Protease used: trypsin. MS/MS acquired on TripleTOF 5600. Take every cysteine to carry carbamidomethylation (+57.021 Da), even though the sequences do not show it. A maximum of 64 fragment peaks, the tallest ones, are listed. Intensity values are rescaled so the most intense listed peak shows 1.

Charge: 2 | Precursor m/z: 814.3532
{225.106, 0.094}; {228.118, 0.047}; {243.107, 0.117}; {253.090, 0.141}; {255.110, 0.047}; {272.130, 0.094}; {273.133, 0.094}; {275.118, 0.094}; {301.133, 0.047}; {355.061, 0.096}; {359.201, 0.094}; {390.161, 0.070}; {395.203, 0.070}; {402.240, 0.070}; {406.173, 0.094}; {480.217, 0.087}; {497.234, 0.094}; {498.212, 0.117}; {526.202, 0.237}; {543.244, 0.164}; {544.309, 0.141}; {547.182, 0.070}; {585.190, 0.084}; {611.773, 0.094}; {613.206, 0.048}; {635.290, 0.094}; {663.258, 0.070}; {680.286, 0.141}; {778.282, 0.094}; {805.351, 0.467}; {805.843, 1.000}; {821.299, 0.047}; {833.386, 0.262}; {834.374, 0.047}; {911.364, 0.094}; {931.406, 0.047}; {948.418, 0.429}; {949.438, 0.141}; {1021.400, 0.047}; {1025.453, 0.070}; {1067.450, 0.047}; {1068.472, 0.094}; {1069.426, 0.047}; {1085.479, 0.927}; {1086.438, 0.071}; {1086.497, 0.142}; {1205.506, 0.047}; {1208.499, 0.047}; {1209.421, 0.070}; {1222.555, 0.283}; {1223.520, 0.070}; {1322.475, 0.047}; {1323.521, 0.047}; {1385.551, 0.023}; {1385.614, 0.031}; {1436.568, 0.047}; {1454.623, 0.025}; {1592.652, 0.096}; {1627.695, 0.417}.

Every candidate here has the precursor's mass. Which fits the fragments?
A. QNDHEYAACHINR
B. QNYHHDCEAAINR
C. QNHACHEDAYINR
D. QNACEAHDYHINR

QNYHHDCEAAINR, labeled B. Matched b and y ion counts: 3 for A, 11 for B, 3 for C and 3 for D.

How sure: almost certain
Fragment ions: 805.843 = parent-NH3(2+) | 1085.479 = y9 | 805.351 = parent-H2O(2+) | 948.418 = y8 | 1627.695 = parent | 1222.555 = y10 | 833.386 = y7 | 526.202 = b4-NH3 | 543.244 = y9(2+) | 680.286 = b5 | 243.107 = b2 | 272.130 = y2-NH3 | 406.173 = b3 | 611.773 = y10(2+) | 778.282 = b6-NH3 | 1068.472 = y9-NH3 | 402.240 = y3 | 663.258 = b5-NH3 | 1209.421 = b10-NH3 | 931.406 = y8-NH3 | 1067.450 = y9-H2O | 1205.506 = y10-NH3 | 1436.568 = b12-NH3 | 1385.614 = y11